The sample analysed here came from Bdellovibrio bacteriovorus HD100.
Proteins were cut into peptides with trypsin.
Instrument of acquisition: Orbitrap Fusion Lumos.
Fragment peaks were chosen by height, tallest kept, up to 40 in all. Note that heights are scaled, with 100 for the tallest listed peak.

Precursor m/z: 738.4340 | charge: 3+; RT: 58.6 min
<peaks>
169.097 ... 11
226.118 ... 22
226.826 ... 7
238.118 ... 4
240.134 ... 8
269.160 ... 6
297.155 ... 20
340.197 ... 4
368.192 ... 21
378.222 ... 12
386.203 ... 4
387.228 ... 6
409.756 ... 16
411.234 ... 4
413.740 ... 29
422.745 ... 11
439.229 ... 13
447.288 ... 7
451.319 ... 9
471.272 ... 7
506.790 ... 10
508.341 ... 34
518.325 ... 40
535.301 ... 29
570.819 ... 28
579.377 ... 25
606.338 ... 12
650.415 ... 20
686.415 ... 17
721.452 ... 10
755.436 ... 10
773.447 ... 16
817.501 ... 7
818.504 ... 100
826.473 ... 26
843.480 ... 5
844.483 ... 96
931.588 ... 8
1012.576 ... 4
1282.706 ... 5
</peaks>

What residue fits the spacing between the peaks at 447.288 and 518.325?
Subtraction gives 71.037, which matches the residue mass of alanine (A) (71.037).

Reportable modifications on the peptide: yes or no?
Yes. Modification(s): a TMTpro tag on the N-terminus and a TMTpro tag on K20.

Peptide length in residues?
20 residues in total.

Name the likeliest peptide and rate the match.
(+304.21)-AAAPASAPAGAAALPAAAGK(+304.21) (confidence 0.99)

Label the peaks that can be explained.
169.097 internal AP, 226.118 internal PAG, 240.134 internal AAP, 297.155 internal APAG, 368.192 internal PAGAA, 409.756 y6^2, 439.229 internal PAGAAA, 447.288 b2, 451.319 y1, 508.341 y2, 518.325 b3, 579.377 y3, 650.415 y4, 686.415 b5, 721.452 y5, 755.436 b6-18, 773.447 b6, 818.504 y6, 826.473 b7-18, 844.483 b7, 931.588 y7, 1012.576 b9, 1282.706 b13

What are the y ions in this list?
y1, y2, y3, y4, y5, y6 and y7.

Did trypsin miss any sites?
No.